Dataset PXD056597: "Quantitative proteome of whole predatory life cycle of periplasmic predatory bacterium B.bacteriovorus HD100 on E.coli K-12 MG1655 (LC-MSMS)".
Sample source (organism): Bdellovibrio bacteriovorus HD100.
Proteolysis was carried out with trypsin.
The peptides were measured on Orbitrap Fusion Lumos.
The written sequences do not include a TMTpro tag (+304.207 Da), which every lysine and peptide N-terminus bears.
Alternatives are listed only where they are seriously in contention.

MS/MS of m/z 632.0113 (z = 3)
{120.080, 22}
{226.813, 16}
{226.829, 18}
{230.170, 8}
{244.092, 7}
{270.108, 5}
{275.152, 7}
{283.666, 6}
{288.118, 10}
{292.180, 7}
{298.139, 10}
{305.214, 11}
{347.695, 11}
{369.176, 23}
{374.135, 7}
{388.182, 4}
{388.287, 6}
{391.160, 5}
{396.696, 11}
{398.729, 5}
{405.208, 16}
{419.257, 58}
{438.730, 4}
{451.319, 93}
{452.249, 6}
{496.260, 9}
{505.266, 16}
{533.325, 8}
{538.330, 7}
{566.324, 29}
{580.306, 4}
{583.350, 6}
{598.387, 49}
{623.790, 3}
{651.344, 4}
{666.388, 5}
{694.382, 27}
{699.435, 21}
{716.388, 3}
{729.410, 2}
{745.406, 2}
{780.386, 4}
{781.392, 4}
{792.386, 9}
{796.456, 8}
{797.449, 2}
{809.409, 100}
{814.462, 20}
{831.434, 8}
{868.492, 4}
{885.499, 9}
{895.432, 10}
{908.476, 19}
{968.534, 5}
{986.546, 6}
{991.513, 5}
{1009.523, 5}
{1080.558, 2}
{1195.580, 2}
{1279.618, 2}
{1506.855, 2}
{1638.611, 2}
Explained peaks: 451.319 y1 +K | 598.387 y2 +F | 699.435 y3 +T | 814.462 y4 +D | 885.499 y5 +A | 986.546 y6 +T | 419.257 b1 +N | 566.324 b2 +F | 694.382 b3 +Q | 809.409 b4 +D | 908.476 b5 +V | 1009.523 b6 +T | 1080.558 b7 +A | 1195.580 b8 +D | 796.456 y4-H2O | 398.729 y4-H2O(2+) | 968.534 y6-H2O | 792.386 b4-NH3 | 991.513 b6-H2O | 1279.618 b9-NH3 | 538.330 a2 | 666.388 a3 | 244.092 internal QD | 270.108 internal TAD-H2O | 288.118 internal TAD | 391.160 internal FQD | 120.080 immonium F | 305.214 tag ion
Leading candidate: NFQDVTADTFK
Probability: 0.99
Chemical formula: C73[13C]14H134N16[15N]4O26 | Monoisotopic mass: 1893.0129 Da | Precursor mass error: -0.4 ppm | Share of listed intensity explained: 68% | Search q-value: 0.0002 | Source protein: Uncharacterized protein (Bd2386, Q6MKK2) | Organism: Bdellovibrio bacteriovorus